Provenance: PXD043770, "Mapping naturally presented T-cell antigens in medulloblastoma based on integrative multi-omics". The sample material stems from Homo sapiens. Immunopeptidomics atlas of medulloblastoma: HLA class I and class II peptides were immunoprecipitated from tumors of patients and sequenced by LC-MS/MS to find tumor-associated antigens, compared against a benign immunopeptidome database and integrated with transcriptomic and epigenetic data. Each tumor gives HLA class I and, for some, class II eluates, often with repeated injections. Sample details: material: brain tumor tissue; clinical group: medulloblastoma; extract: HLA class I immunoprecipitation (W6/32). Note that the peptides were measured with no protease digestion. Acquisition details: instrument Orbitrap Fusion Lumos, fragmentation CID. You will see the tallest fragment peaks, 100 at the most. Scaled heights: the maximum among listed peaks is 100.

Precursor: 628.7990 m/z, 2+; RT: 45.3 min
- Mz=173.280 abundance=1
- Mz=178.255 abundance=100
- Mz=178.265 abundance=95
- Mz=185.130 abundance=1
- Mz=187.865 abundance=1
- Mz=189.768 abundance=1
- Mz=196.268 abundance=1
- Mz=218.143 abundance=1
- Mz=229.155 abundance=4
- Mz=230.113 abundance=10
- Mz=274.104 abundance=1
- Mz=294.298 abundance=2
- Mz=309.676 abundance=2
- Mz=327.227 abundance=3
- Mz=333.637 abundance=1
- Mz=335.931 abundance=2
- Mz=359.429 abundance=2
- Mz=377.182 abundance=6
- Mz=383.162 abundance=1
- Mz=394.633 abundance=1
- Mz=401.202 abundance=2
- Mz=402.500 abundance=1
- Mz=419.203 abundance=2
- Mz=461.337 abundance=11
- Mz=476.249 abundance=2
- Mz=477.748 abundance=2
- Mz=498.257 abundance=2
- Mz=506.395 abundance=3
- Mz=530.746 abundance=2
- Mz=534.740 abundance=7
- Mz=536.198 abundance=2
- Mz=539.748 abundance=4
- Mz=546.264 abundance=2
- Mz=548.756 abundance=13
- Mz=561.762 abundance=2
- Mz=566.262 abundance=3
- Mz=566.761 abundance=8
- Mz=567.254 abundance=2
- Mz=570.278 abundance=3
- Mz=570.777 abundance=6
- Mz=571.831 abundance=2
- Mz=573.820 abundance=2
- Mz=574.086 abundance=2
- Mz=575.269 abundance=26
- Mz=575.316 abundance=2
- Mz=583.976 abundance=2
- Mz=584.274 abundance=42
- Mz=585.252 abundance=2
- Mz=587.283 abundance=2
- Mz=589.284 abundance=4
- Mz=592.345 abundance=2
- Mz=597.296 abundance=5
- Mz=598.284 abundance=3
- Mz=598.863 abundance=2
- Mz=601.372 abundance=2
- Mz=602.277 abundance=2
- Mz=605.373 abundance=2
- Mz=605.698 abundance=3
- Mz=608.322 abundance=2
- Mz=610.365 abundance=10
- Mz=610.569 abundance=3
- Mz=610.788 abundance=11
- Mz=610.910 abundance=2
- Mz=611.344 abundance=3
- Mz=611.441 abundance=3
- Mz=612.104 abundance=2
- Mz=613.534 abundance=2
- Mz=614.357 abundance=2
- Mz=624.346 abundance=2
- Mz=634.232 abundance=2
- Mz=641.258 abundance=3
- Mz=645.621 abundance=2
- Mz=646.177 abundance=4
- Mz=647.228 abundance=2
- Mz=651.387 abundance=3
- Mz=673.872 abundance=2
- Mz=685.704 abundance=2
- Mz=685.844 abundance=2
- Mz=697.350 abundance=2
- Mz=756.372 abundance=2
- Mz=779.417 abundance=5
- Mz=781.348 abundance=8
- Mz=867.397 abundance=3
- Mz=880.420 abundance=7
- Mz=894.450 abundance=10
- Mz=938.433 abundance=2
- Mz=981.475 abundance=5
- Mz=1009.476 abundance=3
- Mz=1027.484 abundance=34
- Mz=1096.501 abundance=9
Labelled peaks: {"781.348": "y7", "880.420": "y8 +V", "1027.484": "y9 +F", "230.113": "b2 +TQ", "377.182": "b3 +F", "476.249": "b4 +V", "779.417": "b6 +RF", "894.450": "b7 +D", "981.475": "b8 +S", "1096.501": "b9 +D", "548.756": "b9++", "584.274": "b10++ +A", "1009.476": "y9-H2O", "539.748": "b9-H2O++", "575.269": "b10-H2O++", "274.104": "int. SDA", "419.203": "int. RFD"}
Rank 1: TQFVRFDSDAA
Assignment confidence: confident, 99%
Mods: none
Molecular formula: C55H81N15O19
Calculated monoisotopic mass: 1255.5833 Da
Mass error: +0.1 ppm
Share of listed intensity explained: 33%
Measured neutral mass: 1255.583 Da
Residues the ladder does not order: T1-Q2, R5-F6